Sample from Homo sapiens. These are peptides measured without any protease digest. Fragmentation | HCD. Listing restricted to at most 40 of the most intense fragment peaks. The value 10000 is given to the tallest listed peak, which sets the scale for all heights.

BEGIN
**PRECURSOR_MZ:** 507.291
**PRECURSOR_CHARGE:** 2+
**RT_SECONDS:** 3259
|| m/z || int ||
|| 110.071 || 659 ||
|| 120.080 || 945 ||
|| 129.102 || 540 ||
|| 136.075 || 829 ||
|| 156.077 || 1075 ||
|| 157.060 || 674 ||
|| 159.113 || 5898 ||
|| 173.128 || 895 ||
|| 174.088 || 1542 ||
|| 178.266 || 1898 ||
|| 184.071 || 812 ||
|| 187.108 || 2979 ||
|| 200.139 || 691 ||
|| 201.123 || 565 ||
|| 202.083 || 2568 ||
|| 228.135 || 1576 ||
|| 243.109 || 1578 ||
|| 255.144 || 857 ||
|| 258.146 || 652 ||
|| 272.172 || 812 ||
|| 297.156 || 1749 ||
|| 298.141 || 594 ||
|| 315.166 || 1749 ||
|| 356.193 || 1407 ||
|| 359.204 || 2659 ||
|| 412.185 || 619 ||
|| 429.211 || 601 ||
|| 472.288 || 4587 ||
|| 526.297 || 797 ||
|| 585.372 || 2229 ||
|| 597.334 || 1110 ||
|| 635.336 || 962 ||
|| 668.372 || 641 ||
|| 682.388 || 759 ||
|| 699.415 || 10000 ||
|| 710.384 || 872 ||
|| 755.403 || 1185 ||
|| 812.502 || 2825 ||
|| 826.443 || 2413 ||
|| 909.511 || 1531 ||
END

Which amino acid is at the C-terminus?
R (arginine).

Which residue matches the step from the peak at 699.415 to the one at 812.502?
Observed difference: 113.087. Matching residue: leucine or isoleucine (L/I). Residue mass: 113.084.

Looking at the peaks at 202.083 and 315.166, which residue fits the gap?
The gap is 113.083, which matches leucine or isoleucine (L/I), residue mass 113.084.

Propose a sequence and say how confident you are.
NSINIISPR - firm, 99%

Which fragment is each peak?
* 173.13 = internal SI-CO
* 174.09 = a2
* 184.07 = b2-H2O
* 201.12 = internal SI
* 202.08 = b2
* 228.14 = y4-NH3++
* 255.14 = y2-NH3
* 272.17 = y2
* 297.16 = b3-H2O
* 298.14 = b3-NH3
* 315.17 = b3
* 359.20 = y3
* 412.19 = b4-NH3
* 429.21 = b4
* 472.29 = y4
* 585.37 = y5
* 682.39 = y6-NH3
* 699.42 = y6
* 812.50 = y7
Probably co-isolated: SVASAAAVLSH, 2+, precursor 506.78. Ions: y1 156.08, b2 187.11, y2 243.11, b3 258.15, y3 356.19, y5 526.30, y6 597.33, y7 668.37, y8 755.40, y9 826.44